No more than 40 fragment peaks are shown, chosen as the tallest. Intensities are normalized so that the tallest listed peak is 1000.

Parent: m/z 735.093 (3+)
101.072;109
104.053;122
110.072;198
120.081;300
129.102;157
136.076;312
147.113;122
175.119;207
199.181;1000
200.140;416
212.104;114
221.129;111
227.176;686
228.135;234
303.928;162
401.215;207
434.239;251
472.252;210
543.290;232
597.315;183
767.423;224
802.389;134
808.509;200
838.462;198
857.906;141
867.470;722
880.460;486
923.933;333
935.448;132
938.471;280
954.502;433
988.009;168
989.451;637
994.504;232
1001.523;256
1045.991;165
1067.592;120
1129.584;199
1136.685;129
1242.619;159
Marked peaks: 175.12 -> y1, 401.22 -> y3, 472.25 -> y4, 543.29 -> y5, 867.47 -> y8, 434.24 -> y8^2+, 954.50 -> y9, 1067.59 -> y10, 808.51 -> b7, 1136.69 -> b11, 228.14 -> int LGG, 101.07 -> Q immonium
Match: LRPLLSQLGGTLSPNLAAPER - probable
Mods: none | Formula: C97H167N29O29 | Intensity explained: 29% | Bond coverage: 8 of 20 | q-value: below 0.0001 | From protein: Rho guanine nucleotide exchange factor 1 (Arhgef1, Q61210) | Organism: Mus musculus | Precursor neutral mass: 2202.257 Da | Stretches of unproven order: L1-Q7, L8-T11, P14-L16, P19-E20

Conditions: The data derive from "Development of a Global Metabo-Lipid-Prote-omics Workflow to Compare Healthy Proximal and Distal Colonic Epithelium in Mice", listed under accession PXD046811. The biological material was derived from Mus musculus. Sample details: genotype: wild type; health: healthy. Proteolysis was carried out with trypsin. For these measurements the instrument was Q Exactive HF-X and fragmentation was done by HCD.